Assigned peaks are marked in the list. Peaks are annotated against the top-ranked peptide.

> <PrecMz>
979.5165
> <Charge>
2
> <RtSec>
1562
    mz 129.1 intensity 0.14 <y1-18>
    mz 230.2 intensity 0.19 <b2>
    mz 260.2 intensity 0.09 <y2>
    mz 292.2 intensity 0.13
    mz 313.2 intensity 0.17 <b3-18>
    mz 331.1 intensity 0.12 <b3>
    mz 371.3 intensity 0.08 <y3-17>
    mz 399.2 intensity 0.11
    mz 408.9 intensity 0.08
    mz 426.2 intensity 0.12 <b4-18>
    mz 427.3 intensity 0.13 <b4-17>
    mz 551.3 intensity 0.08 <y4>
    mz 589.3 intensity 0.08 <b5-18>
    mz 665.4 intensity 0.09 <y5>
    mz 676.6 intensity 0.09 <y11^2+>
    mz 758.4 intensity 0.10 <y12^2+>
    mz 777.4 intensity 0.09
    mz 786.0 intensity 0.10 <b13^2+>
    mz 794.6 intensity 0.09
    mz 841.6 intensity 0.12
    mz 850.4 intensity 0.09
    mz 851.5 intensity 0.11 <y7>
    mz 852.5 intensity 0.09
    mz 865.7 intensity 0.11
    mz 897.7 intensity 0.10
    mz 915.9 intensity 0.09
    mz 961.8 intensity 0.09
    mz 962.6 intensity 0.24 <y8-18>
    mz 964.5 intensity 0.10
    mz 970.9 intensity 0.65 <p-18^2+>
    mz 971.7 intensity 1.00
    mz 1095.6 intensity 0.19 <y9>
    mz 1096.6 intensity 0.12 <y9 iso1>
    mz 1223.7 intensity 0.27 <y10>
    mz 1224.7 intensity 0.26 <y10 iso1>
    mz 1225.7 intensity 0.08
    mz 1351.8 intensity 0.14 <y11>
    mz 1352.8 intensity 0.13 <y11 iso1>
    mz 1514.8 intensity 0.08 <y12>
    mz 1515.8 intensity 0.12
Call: QTTIYKKDESVNYQLK
Probability correct: 99%
Modifications: none; Elemental formula: C87H140N22O29; Monoisotopic mass: 1957.0157 Da; Bonds covered: 11 of 15; Organism: Arabidopsis thaliana; Neutral mass: 1957.018 Da; Stretches of unproven order: Q1-T2, D8-E9, S10-V11, L15-K16

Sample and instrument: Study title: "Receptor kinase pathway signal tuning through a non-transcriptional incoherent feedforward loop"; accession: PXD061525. The sample material stems from Arabidopsis thaliana. Sample conditions: treatment: mock; material: seedlings; time: 2 h treatment; extract: anti-GFP immunoprecipitate, MAKR5 gel band 60-100 kDa. Peptides were produced with trypsin as the protease. Mass spectrometer used: Orbitrap Fusion. MS2 resolution: low (0.5 m/z tolerance).